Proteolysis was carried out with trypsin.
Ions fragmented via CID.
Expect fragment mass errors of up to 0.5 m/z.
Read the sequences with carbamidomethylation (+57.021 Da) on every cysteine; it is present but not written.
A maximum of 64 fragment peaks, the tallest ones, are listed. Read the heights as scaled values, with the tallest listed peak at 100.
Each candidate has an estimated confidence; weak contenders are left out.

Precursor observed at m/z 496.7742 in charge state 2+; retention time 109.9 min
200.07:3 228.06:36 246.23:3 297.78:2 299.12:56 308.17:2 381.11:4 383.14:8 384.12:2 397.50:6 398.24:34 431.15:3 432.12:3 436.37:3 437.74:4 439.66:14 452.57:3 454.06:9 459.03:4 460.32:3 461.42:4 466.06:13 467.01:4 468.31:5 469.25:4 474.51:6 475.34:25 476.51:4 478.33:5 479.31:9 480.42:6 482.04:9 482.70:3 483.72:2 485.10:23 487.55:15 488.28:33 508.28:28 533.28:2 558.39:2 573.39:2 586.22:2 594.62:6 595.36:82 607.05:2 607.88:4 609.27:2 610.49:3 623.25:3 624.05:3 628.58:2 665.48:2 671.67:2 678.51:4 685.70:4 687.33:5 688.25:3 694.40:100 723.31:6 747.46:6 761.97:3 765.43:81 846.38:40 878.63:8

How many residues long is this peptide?
9 amino acid residues.

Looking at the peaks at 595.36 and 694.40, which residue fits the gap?
For a gap of 99.04, the match is valine (V), with residue mass 99.07.

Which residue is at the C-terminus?
Lysine (K)

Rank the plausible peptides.
[+43.0058]-AIAVSDFVK
Estimated confidence: very likely, 90%

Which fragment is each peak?
246.23 (y2); 508.28 (y4); 595.36 (y5); 694.40 (y6); 765.43 (y7); 878.63 (y8); 439.66 (y8^2); 228.06 (b2); 299.12 (b3); 398.24 (b4); 485.10 (b5); 846.38 (b8); 200.07 (a2); 487.55 (p-H2O^2)